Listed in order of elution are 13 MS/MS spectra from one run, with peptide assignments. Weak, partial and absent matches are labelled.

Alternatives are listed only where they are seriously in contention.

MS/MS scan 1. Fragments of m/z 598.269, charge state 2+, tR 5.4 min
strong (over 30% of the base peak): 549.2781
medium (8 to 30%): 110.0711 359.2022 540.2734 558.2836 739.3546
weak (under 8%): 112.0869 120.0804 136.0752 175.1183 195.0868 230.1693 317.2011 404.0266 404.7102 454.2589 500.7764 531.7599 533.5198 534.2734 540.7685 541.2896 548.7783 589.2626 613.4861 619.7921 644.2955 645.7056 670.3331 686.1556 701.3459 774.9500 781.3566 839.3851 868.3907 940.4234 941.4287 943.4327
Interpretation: (tmt)-SHSES(ph)PSR
Chance of being right: 99%
Formula: C42[13C]4H76N14[15N]O20P
Calculated monoisotopic mass: 1194.5233 Da
Fragment matches: 110.0711 (imm H), 112.0869 (imm R-NH3), 175.1183 (y1), 230.1693 (cleaved tag), 317.2011 (b1), 359.2022 (y3), 454.2589 (b2), 541.2896 (b3), 549.2781 (precursor-H3PO4++), 589.2626 (precursor-H2O++), 644.2955 (y6-H3PO4), 670.3331 (b4), 739.3546 (b5-H3PO4), 781.3566 (y7-H3PO4)

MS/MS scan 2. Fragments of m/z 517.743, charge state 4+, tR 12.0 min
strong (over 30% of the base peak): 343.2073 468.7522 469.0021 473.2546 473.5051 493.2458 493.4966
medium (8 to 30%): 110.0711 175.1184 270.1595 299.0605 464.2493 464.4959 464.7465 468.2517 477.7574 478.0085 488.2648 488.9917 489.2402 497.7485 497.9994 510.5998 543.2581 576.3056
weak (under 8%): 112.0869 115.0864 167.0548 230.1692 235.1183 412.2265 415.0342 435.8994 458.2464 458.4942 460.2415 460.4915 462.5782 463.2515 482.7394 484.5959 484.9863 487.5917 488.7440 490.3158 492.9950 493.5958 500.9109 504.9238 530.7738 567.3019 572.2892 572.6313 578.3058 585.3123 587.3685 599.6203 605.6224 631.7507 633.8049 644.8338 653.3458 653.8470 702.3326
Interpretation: (tmt)-GGGSPHS(ph)RPPYRS(ph)PAR
Chance of being right: 55%
Lower-ranked matches: (tmt)-GGGS(ph)PHSRPPYRS(ph)PAR (confidence 25%)
Fragment matches (first sequence): 110.0711 (imm H), 112.0869 (imm R-NH3), 175.1184 (y1), 230.1692 (cleaved tag), 343.2073 (y3), 412.2265 (y4-H3PO4), 463.2515 (y8-H3PO4++), 488.2648 (b4), 493.2458 (precursor-H3PO4++++), 493.4966 (precursor-H3PO4++++ 13C), 567.3019 (b5-H2O), 585.3123 (b5)

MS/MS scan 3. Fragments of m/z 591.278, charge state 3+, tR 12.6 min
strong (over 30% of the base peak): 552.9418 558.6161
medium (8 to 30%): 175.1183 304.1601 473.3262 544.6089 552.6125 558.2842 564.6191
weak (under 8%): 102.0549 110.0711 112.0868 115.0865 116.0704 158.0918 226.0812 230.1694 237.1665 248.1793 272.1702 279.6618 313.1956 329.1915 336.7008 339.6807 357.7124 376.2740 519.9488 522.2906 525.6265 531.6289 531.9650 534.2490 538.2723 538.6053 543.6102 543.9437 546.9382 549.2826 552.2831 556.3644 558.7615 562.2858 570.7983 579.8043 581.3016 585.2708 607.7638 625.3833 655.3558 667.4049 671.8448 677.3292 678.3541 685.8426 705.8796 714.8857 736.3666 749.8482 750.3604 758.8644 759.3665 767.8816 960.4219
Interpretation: (tmt)-GRDRLS(ph)EDTEER
Chance of being right: 90%
Lower-ranked matches: (tmt)-GRDRLSEDT(ph)EER (confidence 10%)
Formula: C64[13C]4H116N22[15N]O30P
Calculated monoisotopic mass: 1770.8101 Da
Fragment matches (first sequence): 102.0549 (imm E), 112.0868 (imm R-NH3), 158.0918 (y1-NH3), 175.1183 (y1), 230.1694 (cleaved tag), 279.6618 (b3++), 304.1601 (y2), 357.7124 (b4++), 534.2490 (y4), 558.6161 (precursor-H3PO4+++), 558.7615 (y9-H3PO4++), 570.7983 (b8-H3PO4++), 585.2708 (precursor-H2O+++), 685.8426 (b10-H3PO4++), 750.3604 (b11-H3PO4++), 960.4219 (y8-H3PO4)

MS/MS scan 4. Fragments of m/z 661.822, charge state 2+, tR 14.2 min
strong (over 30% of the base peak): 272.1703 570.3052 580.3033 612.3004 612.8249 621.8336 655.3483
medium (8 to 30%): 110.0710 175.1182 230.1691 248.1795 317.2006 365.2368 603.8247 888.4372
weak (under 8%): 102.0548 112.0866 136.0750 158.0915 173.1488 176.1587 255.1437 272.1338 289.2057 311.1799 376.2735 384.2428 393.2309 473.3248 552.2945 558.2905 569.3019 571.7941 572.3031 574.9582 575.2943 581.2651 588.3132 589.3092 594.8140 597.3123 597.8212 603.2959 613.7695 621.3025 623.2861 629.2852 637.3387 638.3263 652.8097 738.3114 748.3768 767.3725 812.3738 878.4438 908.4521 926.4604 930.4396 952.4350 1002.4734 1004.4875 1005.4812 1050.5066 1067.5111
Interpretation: (tmt)-SPSS(ph)PPATNR
Chance of being right: 80%
Lower-ranked matches: (tmt)-SPS(ph)SPPATNR (confidence 5%)
Fragment matches (first sequence): 112.0866 (imm R-NH3), 158.0915 (y1-NH3), 175.1182 (y1), 230.1691 (cleaved tag), 272.1338 (y2-NH3), 289.2057 (a1), 317.2006 (b1), 558.2905 (y5), 570.3052 (b4-H3PO4), 612.8249 (precursor-H3PO4++), 637.3387 (y6-H2O), 638.3263 (y6-NH3), 652.8097 (precursor-H2O++), 655.3483 (y6), 908.4521 (y9-H3PO4)

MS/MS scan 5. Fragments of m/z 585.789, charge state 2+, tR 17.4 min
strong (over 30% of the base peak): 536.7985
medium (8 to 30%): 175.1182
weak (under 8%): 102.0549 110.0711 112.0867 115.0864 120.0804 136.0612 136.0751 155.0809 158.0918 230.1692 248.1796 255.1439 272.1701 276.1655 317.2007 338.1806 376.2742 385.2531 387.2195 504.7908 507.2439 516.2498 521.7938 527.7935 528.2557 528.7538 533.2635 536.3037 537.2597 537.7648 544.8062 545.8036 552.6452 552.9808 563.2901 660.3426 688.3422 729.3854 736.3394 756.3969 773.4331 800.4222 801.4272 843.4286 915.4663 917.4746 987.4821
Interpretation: (tmt)-SASS(ph)GSLPR
Chance of being right: 35%
Lower-ranked matches: (tmt)-SASSGS(ph)LPR (confidence 35%); (tmt)-SAS(ph)SGSLPR (confidence 25%)
Fragment matches (first sequence): 112.0867 (imm R-NH3), 158.0918 (y1-NH3), 175.1182 (y1), 230.1692 (cleaved tag), 255.1439 (y2-NH3), 272.1701 (y2), 317.2007 (b1), 385.2531 (y3), 536.7985 (precursor-H3PO4++), 688.3422 (b6-H3PO4), 756.3969 (y8-H3PO4), 801.4272 (b7-H3PO4)

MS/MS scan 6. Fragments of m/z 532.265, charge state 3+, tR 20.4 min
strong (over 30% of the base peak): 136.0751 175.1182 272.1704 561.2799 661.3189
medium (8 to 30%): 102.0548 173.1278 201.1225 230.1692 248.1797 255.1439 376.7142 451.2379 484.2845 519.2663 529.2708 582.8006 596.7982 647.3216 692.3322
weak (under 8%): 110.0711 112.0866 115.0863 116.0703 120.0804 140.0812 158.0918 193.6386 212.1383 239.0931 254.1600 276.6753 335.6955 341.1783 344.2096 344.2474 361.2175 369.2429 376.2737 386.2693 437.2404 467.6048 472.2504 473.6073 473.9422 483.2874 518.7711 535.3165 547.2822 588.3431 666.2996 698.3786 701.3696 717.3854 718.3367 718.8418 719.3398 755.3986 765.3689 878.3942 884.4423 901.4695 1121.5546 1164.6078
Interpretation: (tmt)-HSSAS(ph)VENISVR
Chance of being right: 35%
Lower-ranked matches: (tmt)-HS(ph)SASVENISVR (confidence 25%); (tmt)-HSS(ph)ASVENISVR (confidence 25%)
Fragment matches (first sequence): 102.0548 (imm E), 110.0711 (imm H), 112.0866 (imm R-NH3), 158.0918 (y1-NH3), 175.1182 (y1), 230.1692 (cleaved tag), 341.1783 (b5-H3PO4++), 361.2175 (y3), 588.3431 (y5), 717.3854 (y6), 878.3942 (b6)

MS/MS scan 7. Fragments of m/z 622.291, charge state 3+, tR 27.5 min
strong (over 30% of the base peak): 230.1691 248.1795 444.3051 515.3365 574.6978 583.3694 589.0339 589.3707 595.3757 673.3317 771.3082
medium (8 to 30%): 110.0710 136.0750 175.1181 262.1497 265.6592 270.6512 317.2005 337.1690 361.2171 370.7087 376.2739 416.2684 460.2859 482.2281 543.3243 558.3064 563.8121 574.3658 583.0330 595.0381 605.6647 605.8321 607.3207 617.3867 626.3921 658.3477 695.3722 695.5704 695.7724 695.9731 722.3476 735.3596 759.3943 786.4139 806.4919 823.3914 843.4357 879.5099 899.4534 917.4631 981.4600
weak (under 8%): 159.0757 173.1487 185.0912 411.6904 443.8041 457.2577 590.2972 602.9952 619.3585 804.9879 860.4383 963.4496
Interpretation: (tmt)-SAS(ph)TDLGTTDM(ox)VVSR
Chance of being right: 85%
Lower-ranked matches: (tmt)-SAST(ph)DLGTTDM(ox)VVSR (confidence 10%)
Formula: C69[13C]4H127N19[15N]O32PS
Calculated monoisotopic mass: 1863.8488 Da
Fragment matches (first sequence): 175.1181 (y1), 230.1691 (cleaved tag), 262.1497 (y2), 317.2005 (b1), 361.2171 (y3), 457.2577 (b3-H3PO4), 460.2859 (y4), 482.2281 (y9-H2O++), 543.3243 (y5-CH4SO), 558.3064 (b4-H3PO4), 590.2972 (y5-NH3), 607.3207 (y5), 658.3477 (y6-CH4SO), 673.3317 (b5-H3PO4), 722.3476 (y6), 759.3943 (y7-CH4SO), 771.3082 (b5), 786.4139 (b6-H3PO4), 823.3914 (y7), 843.4357 (b7-H3PO4), 860.4383 (y8-CH4SO), 917.4631 (y9-CH4SO), 963.4496 (y9-H2O), 981.4600 (y9)

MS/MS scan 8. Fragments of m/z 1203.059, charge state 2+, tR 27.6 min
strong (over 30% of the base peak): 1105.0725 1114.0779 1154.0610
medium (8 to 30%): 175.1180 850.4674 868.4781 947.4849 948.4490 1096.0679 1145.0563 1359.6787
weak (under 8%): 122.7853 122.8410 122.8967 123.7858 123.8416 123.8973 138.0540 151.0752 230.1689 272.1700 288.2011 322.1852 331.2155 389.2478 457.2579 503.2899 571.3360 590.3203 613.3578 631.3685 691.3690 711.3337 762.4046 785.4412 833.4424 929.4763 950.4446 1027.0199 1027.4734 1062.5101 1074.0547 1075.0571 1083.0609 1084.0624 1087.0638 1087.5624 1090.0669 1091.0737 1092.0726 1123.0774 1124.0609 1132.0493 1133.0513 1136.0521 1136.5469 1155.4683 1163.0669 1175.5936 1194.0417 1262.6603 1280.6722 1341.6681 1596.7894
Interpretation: (tmt)-TGS(ph)RPGT(ph)PSIDNAATSNTLR
Chance of being right: 80%
Lower-ranked matches: (tmt)-TGS(ph)RPGTPS(ph)IDNAATSNTLR (confidence 15%)
Fragment matches (first sequence): 175.1180 (y1), 230.1689 (cleaved tag), 288.2011 (y2), 331.2155 (b1), 389.2478 (y3), 457.2579 (b3-H3PO4), 503.2899 (y4), 590.3203 (y5), 613.3578 (b4-H3PO4), 691.3690 (y6), 711.3337 (b4), 762.4046 (y7), 833.4424 (y8), 929.4763 (y9-H2O), 947.4849 (y9), 948.4490 (b7-H3PO4), 1062.5101 (y10), 1154.0610 (precursor-H3PO4++), 1175.5936 (y11), 1194.0417 (precursor-H2O++), 1341.6681 (y13-H2O), 1359.6787 (y13), 1596.7894 (y16-H3PO4)

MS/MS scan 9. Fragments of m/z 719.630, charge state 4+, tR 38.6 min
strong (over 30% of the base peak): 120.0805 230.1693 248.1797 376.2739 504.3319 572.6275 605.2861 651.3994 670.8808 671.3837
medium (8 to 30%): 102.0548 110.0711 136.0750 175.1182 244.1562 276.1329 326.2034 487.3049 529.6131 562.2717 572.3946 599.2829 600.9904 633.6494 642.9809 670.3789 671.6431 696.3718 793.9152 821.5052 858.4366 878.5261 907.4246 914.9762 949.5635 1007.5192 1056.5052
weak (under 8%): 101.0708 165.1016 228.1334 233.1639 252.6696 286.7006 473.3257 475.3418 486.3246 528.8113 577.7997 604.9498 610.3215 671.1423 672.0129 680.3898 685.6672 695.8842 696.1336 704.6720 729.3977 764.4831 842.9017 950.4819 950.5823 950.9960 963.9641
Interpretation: (tmt)-K(tmt)RS(ph)EDHTYEEIAGGLFQK(tmt)
Chance of being right: 98%
Formula: C116[13C]12H203N29[15N]3O40P
Calculated monoisotopic mass: 2874.4886 Da
Fragment matches: 101.0708 (imm Q), 102.0548 (imm E), 110.0711 (imm H), 120.0805 (imm F), 136.0750 (imm Y), 228.1334 (internal-GGL), 230.1693 (cleaved tag), 244.1562 (y2-NH3++), 252.6696 (y2++), 276.1329 (internal-FQ), 326.2034 (y3++), 376.2739 (y1), 486.3246 (y2-H2O), 487.3049 (y2-NH3), 504.3319 (y2), 528.8113 (b5-H3PO4++), 562.2717 (b9+++), 577.7997 (b5++), 605.2861 (b10+++), 642.9809 (b11+++), 651.3994 (y3), 685.6672 (b13+++), 704.6720 (b14+++), 729.3977 (b8-H3PO4++), 764.4831 (y4), 793.9152 (b9-H3PO4++), 821.5052 (y5), 842.9017 (b9++), 858.4366 (b10-H3PO4++), 878.5261 (y6), 907.4246 (b10++), 914.9762 (b11-H3PO4++), 949.5635 (y7), 963.9641 (b11++), 1007.5192 (b14-H3PO4++), 1056.5052 (b14++)

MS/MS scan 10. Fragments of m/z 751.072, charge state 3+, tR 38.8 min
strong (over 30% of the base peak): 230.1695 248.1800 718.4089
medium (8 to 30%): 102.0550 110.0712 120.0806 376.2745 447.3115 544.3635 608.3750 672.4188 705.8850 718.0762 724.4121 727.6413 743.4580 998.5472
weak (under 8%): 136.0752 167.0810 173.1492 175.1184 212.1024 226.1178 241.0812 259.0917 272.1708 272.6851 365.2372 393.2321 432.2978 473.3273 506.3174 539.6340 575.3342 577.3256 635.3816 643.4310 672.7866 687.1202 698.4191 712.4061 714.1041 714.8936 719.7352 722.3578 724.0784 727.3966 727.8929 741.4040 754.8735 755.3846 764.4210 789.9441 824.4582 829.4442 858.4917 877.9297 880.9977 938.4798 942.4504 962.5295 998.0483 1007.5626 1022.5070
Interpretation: (tmt)-YLS(ph)FTDK(tmt)DAPQAK(tmt)
Chance of being right: 85%
Lower-ranked matches: (tmt)-YLS(ph)FTDK(tmt)DAQPAK(tmt) (confidence 10%)
Formula: C91[13C]12H163N19[15N]3O31P
Calculated monoisotopic mass: 2250.1906 Da
Fragment matches (first sequence): 120.0806 (imm F), 136.0752 (imm Y), 226.1178 (internal-PQ), 230.1695 (cleaved tag), 365.2372 (a1), 376.2745 (y1), 393.2321 (b1), 447.3115 (y2), 506.3174 (b2), 575.3342 (b3-H3PO4), 608.3750 (y7++), 672.4188 (y4), 705.8850 (b8-H3PO4++), 718.4089 (precursor-H3PO4+++), 741.4040 (b9-H3PO4++), 743.4580 (y5), 754.8735 (b8++), 789.9441 (y10++), 824.4582 (y11-H3PO4++), 858.4917 (y6), 880.9977 (y12-H3PO4++)

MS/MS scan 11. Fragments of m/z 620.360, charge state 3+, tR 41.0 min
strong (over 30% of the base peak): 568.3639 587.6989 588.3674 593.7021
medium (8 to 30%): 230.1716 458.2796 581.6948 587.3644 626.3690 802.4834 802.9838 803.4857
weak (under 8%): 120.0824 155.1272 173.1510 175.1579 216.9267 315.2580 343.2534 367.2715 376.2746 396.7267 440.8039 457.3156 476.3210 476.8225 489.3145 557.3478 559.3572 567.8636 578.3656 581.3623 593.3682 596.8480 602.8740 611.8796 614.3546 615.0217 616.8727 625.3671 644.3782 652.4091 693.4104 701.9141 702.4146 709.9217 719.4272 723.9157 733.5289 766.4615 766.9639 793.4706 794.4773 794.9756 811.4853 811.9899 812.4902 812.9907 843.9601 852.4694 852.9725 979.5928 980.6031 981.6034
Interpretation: (tmt)-IDVS(ph)PSAFK(tmt)K(tmt)
Chance of being right: 85%
Lower-ranked matches: (tmt)-IDVSPS(ph)AFK(tmt)K(tmt) (confidence 10%)
Formula: C74[13C]12H143N15[15N]3O24P
Calculated monoisotopic mass: 1858.0574 Da
Fragment matches (first sequence): 120.0824 (imm F), 230.1716 (cleaved tag), 315.2580 (a1), 343.2534 (b1), 367.2715 (y2++), 376.2746 (y1), 440.8039 (y3++), 458.2796 (b2), 476.3210 (y4++), 476.8225 (y4++ 13C), 557.3478 (b3), 559.3572 (y6-H2O++), 568.3639 (y6++), 587.6989 (precursor-H3PO4+++), 602.8740 (y7-H3PO4++), 614.3546 (precursor-H2O+++), 626.3690 (b4-H3PO4), 652.4091 (y8-H3PO4++), 693.4104 (b9-H3PO4++), 709.9217 (y9-H3PO4++), 733.5289 (y2)

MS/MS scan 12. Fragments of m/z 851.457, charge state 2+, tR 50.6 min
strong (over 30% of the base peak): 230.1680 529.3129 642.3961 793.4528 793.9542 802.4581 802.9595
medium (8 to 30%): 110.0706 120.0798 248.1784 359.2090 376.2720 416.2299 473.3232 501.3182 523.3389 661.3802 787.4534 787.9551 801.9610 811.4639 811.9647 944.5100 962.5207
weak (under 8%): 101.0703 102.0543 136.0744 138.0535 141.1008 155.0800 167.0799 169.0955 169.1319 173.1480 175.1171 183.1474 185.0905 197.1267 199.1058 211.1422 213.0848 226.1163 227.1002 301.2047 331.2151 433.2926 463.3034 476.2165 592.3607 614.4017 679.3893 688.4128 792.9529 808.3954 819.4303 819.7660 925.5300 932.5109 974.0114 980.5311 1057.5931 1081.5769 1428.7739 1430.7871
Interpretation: (tmt)-EGILPWSS(ph)FK(tmt)
Chance of being right: 85%
Lower-ranked matches: (tmt)-EGILPWS(ph)SFK(tmt) (confidence 15%)
Formula: C72[13C]8H123N14[15N]2O22P
Calculated monoisotopic mass: 1700.8945 Da
Fragment matches (first sequence): 102.0543 (imm E), 120.0798 (imm F), 230.1680 (cleaved tag), 331.2151 (a1), 359.2090 (b1), 376.2720 (y1), 416.2299 (b2), 501.3182 (a3), 523.3389 (y2), 529.3129 (b3), 592.3607 (y3-H3PO4), 614.4017 (a4), 642.3961 (b4), 679.3893 (y4-H3PO4), 802.4581 (precursor-H3PO4++), 802.9595 (precursor-H3PO4++ 13C), 925.5300 (b6), 962.5207 (y6-H3PO4), 1081.5769 (b8-H3PO4)

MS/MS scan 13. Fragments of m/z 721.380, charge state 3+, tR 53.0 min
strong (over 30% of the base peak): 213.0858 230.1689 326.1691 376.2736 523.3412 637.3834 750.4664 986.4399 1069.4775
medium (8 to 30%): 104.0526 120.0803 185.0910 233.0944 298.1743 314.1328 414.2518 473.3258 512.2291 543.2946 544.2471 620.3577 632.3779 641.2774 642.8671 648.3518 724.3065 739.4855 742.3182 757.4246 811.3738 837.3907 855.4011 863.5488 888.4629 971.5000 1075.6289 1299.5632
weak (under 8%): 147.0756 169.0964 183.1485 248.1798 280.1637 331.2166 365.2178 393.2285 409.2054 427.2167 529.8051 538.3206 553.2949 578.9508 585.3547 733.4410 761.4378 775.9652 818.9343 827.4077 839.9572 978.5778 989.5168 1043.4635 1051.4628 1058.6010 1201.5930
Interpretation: (tmt)-TT(ph)ETLMTPDLLNFK(tmt)
Chance of being right: 95%
Formula: C88[13C]8H159N18[15N]2O31PS
Calculated monoisotopic mass: 2161.1148 Da
Fragment matches: 104.0526 (imm M), 120.0803 (imm F), 185.0910 (internal-PD-CO), 213.0858 (internal-PD), 230.1689 (cleaved tag), 233.0944 (internal-MT), 314.1328 (internal-TPD), 326.1691 (internal-PDL), 331.2166 (b1), 376.2736 (y1), 414.2518 (b2-H3PO4), 427.2167 (internal-TPDL), 512.2291 (b2), 523.3412 (y2), 529.8051 (y7-NH3++), 538.3206 (y7++), 543.2946 (b3-H3PO4), 553.2949 (internal-PDLLN), 620.3577 (y3-NH3), 637.3834 (y3), 641.2774 (b3), 724.3065 (b4-H2O), 733.4410 (y4-NH3), 742.3182 (b4), 750.4664 (y4), 757.4246 (b5-H3PO4), 827.4077 (a5), 837.3907 (b5-H2O), 855.4011 (b5), 863.5488 (y5), 888.4629 (b6-H3PO4), 978.5778 (y6), 986.4399 (b6), 989.5168 (b7-H3PO4), 1058.6010 (y7-NH3), 1069.4775 (b7-H2O), 1075.6289 (y7), 1201.5930 (b9-H3PO4), 1299.5632 (b9)

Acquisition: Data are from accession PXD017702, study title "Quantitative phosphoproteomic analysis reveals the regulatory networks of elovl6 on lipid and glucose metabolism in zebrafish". The sample under study is from Danio rerio. Sample conditions: material: liver; extract: IMAC phosphopeptide enrichment; tmt mix: wild type and elovl6 knockout livers. Proteolysis: trypsin. Instrument = Q Exactive Plus; fragmentation = HCD.